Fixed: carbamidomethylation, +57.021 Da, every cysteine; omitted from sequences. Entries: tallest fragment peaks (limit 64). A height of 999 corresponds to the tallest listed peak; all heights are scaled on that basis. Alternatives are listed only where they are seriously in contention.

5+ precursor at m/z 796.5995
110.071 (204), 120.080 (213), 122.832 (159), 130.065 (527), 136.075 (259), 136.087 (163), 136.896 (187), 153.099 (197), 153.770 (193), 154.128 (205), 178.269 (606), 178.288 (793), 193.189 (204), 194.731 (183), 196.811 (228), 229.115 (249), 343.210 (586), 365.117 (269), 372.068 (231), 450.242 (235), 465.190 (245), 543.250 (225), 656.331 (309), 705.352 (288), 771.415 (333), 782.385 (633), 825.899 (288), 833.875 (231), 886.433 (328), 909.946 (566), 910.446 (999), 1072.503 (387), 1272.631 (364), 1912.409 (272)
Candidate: GGVEEALVENSVETRPPPWLPASPGHSLWDSNNIPAR
ID confidence: 0.90
Modified residues: none; Elemental formula: C176H268N50O56; Calculated mass: 3977.9660 Da; Precursor error: -1.2 ppm; Protein: Latent-transforming growth factor beta-binding protein 2 (LTBP2, Q14767); Protein positions: 496-532; Organism: Homo sapiens; Observed mass: 3977.961 Da
Explained peaks: y17++ iso1 (910.446) | y14++ (782.385) | y3+ (343.210) | y17++ (909.946) | y9+ (1072.503) | y11+ (1272.631) | y7+ (771.415) | y8+ (886.433) | b7+ (656.331) | y12++ (705.352) | y15++ (825.899) | b6+ (543.250) | immonium H (110.071)

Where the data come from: Organism(s): Homo sapiens. Sample conditions: material: conditioned medium; strain: follower subpopulation. The protein sample was treated with trypsin for digestion. Instrument: Thermo Orbitrap Fusion Lumos Tribrid, HCD.